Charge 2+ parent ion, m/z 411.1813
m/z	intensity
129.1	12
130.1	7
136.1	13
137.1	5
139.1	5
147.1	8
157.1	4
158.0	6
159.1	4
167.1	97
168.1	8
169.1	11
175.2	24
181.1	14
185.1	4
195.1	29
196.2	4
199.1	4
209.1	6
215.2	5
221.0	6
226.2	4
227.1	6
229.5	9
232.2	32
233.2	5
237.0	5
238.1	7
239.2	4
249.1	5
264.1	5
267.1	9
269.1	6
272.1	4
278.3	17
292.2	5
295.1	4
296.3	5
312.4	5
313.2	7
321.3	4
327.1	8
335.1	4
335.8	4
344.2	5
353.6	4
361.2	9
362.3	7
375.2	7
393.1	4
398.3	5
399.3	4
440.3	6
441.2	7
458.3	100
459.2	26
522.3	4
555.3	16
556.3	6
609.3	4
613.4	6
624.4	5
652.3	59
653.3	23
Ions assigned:
b2-H3PO4: 169.1
y1: 175.2
y2-NH3: 215.2
y2: 232.2
b2-H2O: 249.1
b2: 267.1
y5 2+: 278.3
y3-NH3: 344.2
y3: 361.2
y4-H2O: 440.3
y4-NH3: 441.2
y4: 458.3
y4 isotope: 459.2
y5: 555.3
y5 isotope: 556.3
y6-H3PO4: 624.4
First choice: VS[Phospho]PPEGR [99%]
PTMs: phosphorylation on S2 | Elemental formula: C31H53N10O14P | Precursor mass error: +0.0 ppm | Matched intensity: 38% | Backbone bonds with an ion: 5 of 6 | Species: Mus musculus | Order not fixed by the main ion series: V1-S2

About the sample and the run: Biological source: Mus musculus. Recorded on Orbitrap Fusion Lumos. MS2 resolution: low (0.5 m/z tolerance).